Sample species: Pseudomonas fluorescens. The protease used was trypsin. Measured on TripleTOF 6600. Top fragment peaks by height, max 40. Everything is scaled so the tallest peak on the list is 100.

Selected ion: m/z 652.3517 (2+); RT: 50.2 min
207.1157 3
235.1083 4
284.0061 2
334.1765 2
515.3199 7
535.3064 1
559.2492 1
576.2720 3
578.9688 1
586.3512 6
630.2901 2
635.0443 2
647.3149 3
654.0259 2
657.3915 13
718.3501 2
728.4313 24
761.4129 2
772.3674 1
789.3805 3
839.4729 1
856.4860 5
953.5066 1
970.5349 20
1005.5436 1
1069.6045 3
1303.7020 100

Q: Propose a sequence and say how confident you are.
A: SFVNQAAAPVATK (very high)

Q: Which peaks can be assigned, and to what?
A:
1303.70  prec+
728.43  y8+
970.53  y10+
657.39  y7+
515.32  y5+
586.35  y6+
856.49  y9+
235.11  b2+
207.12  a2+
576.27  b5+
1069.60  y11+
789.38  b8+
647.31  b6+
630.29  b6-NH3+
334.18  b3+
718.35  b7+
953.51  y10-NH3+
559.25  b5-NH3+
839.47  y9-NH3+
772.37  b8-NH3+
535.31  y11++

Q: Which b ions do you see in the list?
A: b2, b3, b5, b6, b7 and b8.

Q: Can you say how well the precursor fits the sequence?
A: Computed m/z 652.3539, giving -3.3 ppm error.

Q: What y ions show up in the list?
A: y5, y6, y7, y8, y9, y10 and y11.

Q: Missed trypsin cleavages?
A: None present.